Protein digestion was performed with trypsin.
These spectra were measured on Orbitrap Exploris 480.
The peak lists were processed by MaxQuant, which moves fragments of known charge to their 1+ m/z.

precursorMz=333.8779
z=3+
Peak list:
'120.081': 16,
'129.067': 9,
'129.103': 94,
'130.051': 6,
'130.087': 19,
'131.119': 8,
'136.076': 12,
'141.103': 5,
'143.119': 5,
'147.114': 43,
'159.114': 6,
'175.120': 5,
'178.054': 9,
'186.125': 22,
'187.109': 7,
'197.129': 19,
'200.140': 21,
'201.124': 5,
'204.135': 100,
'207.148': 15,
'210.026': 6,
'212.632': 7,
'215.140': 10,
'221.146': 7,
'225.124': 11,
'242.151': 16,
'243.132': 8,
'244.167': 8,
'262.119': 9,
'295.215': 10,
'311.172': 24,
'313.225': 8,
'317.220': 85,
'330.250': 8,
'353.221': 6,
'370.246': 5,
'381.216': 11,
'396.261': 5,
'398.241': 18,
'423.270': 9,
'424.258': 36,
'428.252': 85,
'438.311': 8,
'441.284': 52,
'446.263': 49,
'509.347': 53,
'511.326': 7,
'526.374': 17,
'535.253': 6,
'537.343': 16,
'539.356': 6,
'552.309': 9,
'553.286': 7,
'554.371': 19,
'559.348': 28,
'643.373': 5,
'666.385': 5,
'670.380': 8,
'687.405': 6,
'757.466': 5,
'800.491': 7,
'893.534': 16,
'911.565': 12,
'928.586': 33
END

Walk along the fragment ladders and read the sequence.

The precursor, m/z 333.8779 with charge state 3+, has neutral mass 998.612 Da.

y series, C-terminal residue first, counted from water plus a proton (19.018):
y1 147.114: +128.096 = K
y2 204.135: +57.021 = G
y3 317.220: +113.085 = L/I
y4 446.263: +129.043 = E
y5 559.348: +113.085 = L/I
y6 687.405: +128.057 = Q
y7 800.491: +113.086 = L/I
y8 928.586: +128.095 = K
The last y ion falls 71.03 short of MH+, which corresponds to A

The b ions, taken from the N-terminus, build up from a proton (1.007):
b2 200.140: +199.133 = possibly A + K
b3 313.225: +113.085 = L/I
b4 441.284: +128.059 = Q
b5 554.371: +113.087 = L/I

Match = AKLQIELGK, mass (calc.) = 998.612 Da. The ladders do not distinguish L from I.

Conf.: high
Peak assignments: y1 +K 147.114; y2 +G 204.135; y3 +L 317.220; y3(2+) 159.114; y4 +E 446.263; y5 +I 559.348; y6 +Q 687.405; y7 +L 800.491; y8 +K 928.586; b2 +AK 200.140; b3 +L 313.225; b4 +Q 441.284; b4(2+) 221.146; b5 +I 554.371; y1-H2O 129.103; y1-NH3 130.087; y2-H2O 186.125; y2-NH3 187.109; y4-H2O 428.252; y6-NH3 670.380; y8-NH3 911.565; b3-H2O 295.215; b4-H2O 423.270; b4-NH3 424.258; b4-NH3(2+) 212.632; b5-NH3 537.343; b6-NH3 666.385; a5 526.374; internal LQ 242.151; internal KLQ 370.246